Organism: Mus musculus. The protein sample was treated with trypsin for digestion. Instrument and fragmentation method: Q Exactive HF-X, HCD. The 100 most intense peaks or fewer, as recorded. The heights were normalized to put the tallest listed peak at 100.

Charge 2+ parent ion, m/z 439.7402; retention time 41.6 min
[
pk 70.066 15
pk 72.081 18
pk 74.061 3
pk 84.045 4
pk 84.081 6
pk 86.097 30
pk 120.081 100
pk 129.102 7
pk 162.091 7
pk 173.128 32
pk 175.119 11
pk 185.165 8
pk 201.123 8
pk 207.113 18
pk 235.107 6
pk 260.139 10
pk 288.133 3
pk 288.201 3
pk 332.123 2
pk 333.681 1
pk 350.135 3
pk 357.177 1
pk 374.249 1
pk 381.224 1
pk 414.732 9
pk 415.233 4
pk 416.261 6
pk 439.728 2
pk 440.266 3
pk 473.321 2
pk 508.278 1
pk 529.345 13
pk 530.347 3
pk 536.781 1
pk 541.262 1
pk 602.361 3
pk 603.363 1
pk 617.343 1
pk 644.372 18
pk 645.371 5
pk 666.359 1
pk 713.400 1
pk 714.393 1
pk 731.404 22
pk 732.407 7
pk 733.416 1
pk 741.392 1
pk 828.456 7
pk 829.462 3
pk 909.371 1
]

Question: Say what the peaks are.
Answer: 175.119 is y1+; 288.201 is y2+; 416.261 is y3+; 529.345 is y4+; 644.372 is y5+; 731.404 is y6+; 235.107 is b2+; 350.135 is b3+; 713.400 is y6-H2O+; 332.123 is b3-H2O+; 207.113 is a2+; 357.177 is DIQ internal; 84.045 is immonium Q-NH3; 86.097 is immonium L/I; 120.081 is immonium F; 530.347 is y4+ iso1; 645.371 is y5+ iso1; 732.407 is y6+ iso1; 733.416 is y6+ iso2

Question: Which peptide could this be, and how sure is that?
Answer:
#1 FSDIQIR (firm, 99%)

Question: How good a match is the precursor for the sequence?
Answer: Calculated m/z: 439.7402; error: +0.1 ppm.

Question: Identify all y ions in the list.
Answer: y1, y2, y3, y4, y5 and y6.

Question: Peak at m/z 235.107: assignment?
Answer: That peak, m/z 235.107, is b2+: the first 2 residues (FS), charge 1+.

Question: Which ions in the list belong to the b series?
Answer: b2 and b3.